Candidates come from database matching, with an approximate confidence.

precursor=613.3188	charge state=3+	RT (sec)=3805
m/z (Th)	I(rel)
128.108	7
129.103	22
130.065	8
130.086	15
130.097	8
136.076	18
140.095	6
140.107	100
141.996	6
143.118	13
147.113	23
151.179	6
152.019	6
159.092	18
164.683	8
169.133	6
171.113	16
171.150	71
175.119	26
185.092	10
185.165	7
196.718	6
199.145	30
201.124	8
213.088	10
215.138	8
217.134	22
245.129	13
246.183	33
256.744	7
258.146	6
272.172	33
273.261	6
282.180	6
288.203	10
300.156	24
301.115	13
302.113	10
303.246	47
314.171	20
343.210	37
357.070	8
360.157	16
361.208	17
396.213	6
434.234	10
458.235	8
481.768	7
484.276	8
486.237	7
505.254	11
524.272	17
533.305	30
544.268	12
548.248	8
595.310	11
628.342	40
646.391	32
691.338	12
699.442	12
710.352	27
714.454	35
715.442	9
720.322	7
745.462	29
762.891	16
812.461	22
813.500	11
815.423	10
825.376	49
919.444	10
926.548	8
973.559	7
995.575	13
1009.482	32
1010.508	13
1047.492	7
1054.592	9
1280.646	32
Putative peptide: VVDPFSK[+56.0262]K[+56.0262]DWYDVK 90%
Mods: propionylation on K7 and propionylation on K8; Molecular formula: C88H128N18O25; Calculated monoisotopic mass: 1836.9298 Da; Precursor error: +2.6 ppm; Explained intensity: 33%; Cleavages seen: 10 of 13; Protein match: Small ribosomal subunit protein eS1 (RPS3A, P61247); Protein positions: 21-34; Taxon: Homo sapiens; Precursor neutral mass: 1836.935 Da; Order taken from the database: P4-F5, S6-K7
Peak annotations: 171.150 a2; 825.376 y6; 246.183 y2; 1280.646 y9; 199.145 b2; 710.352 y5; 147.113 y1; 129.103 y1-H2O; 314.171 b3; 136.076 Y immonium; 159.092 W immonium; 361.208 y3; 524.272 y4; 360.157 int DPF; 762.891 y11++; 130.086 y1-NH3; 505.254 y7++; 484.276 int K[+56.0262]K[+56.0262]D; 486.237 int K[+56.0262]DW

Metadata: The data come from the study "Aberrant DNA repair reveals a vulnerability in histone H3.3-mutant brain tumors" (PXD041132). Sample organism: Homo sapiens. The sample: strain: U2OS; material: cells (histone gel bands from total extract). Proteolysis: trypsin. Recorded with HCD fragmentation (instrument: Q Exactive HF).